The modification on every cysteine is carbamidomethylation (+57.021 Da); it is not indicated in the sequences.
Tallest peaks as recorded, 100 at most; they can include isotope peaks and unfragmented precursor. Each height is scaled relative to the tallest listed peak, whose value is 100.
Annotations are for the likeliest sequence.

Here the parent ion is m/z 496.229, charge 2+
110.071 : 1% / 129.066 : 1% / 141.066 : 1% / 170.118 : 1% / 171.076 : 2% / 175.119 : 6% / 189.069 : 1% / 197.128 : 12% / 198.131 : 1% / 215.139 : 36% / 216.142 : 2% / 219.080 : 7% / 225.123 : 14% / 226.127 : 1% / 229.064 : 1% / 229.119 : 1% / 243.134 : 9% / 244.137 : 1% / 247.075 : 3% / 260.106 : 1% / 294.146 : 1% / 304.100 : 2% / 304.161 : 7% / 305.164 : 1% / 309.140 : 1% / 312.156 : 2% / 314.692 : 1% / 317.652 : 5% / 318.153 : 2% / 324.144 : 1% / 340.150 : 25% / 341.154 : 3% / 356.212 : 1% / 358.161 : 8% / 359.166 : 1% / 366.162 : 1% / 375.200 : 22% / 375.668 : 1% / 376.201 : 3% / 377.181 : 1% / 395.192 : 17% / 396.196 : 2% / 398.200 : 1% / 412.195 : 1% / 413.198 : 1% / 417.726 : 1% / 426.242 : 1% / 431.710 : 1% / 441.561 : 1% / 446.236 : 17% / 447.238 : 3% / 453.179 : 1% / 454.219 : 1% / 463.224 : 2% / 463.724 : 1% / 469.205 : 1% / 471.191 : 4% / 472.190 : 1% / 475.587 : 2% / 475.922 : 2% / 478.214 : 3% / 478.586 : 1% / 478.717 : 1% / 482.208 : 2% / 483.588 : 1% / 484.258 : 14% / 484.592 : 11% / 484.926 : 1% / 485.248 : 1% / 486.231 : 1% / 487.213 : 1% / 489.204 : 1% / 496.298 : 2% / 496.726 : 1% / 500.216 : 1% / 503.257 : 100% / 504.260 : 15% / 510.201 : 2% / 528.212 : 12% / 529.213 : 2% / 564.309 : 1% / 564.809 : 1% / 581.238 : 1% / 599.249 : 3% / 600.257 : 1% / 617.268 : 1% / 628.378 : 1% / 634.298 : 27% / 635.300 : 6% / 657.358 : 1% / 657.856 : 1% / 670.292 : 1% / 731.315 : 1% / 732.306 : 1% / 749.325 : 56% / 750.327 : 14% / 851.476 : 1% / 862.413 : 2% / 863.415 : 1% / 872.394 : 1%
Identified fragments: 175.119 -> y1+ +R | 304.161 -> y2+ +E | 375.200 -> y3+ +A | 446.236 -> y4+ +A | 503.257 -> y5+ +G | 634.298 -> y6+ +M | 317.652 -> y6++ | 749.325 -> y7+ +D | 862.413 -> y8+ +L | 431.710 -> y8++ | 243.134 -> b2+ +EL | 358.161 -> b3+ +D | 489.204 -> b4+ +M | 485.248 -> y5-H2O+ | 486.231 -> y5-NH3+ | 309.140 -> y6-NH3++ | 731.315 -> y7-H2O+ | 366.162 -> y7-H2O++ | 225.123 -> b2-H2O+ | 340.150 -> b3-H2O+ | 471.191 -> b4-H2O+ | 528.212 -> b5-H2O+ | 599.249 -> b6-H2O+ | 670.292 -> b7-H2O+ | 215.139 -> a2+ | 129.066 -> int(GA) | 189.069 -> int(MG) | 219.080 -> int(DM-CO) | 229.119 -> int(LD) | 247.075 -> int(DM) | 260.106 -> int(MGA) | 216.142 -> a2+ iso1 | 226.127 -> b2-H2O+ iso1 | 244.137 -> b2+ iso1 | 305.164 -> y2+ iso1 | 318.153 -> y6++ iso1 | 341.154 -> b3-H2O+ iso1 | 359.166 -> b3+ iso1 | 376.201 -> y3+ iso1 | 447.238 -> y4+ iso1 | 472.190 -> b4-H2O+ iso1 | 504.260 -> y5+ iso1 | 529.213 -> b5-H2O+ iso1 | 600.257 -> b6-H2O+ iso1 | 635.300 -> y6+ iso1 | 750.327 -> y7+ iso1 | 863.415 -> y8+ iso1
Top hit: ELDMGAAER
Conf.: confident
Other possibilities: none close
Bond coverage: 8 of 8 | Precursor neutral mass: 990.443 Da | Order not fixed by the main ion series: none

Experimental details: The spectra were recorded with HCD fragmentation. Origin: chemical peptide synthesis.